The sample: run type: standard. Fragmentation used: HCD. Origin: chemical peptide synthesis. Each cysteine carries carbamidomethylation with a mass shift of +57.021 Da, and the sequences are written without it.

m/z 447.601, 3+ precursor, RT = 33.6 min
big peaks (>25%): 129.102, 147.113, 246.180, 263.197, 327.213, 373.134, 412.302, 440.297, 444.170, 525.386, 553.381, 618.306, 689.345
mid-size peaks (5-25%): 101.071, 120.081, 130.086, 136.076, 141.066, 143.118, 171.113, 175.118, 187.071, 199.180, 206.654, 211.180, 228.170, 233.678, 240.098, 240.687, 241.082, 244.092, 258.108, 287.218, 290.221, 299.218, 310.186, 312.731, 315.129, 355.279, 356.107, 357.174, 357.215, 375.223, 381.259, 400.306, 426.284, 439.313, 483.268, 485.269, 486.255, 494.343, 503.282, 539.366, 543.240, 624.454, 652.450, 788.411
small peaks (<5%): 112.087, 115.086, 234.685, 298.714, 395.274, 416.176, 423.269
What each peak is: 553.381 is b5, 327.213 is b3, 525.386 is a5, 440.297 is b4, 689.345 is y6, 129.102 is y1-H2O, 147.113 is y1, 412.302 is a4, 246.180 is y2, 618.306 is y5, 444.170 is int. ADQE, 373.134 is int. DQE, 244.092 is int. DQ, 652.450 is b6, 624.454 is a6, 315.129 is int. ADQ, 486.255 is y4-NH3, 258.108 is int. QE, 503.282 is y4, 130.086 is y1-NH3, 143.118 is a2, 357.215 is y3-H2O, 375.223 is y3, 187.071 is int. AD, 485.269 is y4-H2O, 171.113 is b2, 310.186 is b3-NH3, 788.411 is y7, 101.071 is imm Q, 299.218 is a3, 240.098 is int. QE-H2O, 228.170 is y2-H2O, 357.174 is int. QEV, 423.269 is b4-NH3, 112.087 is imm R-NH3
Leading candidate: GLRILVADQEVK - near certain
Share of listed intensity explained: 72%; Cleavages seen: 10 of 11; Order not fixed by the main ion series: G1-L2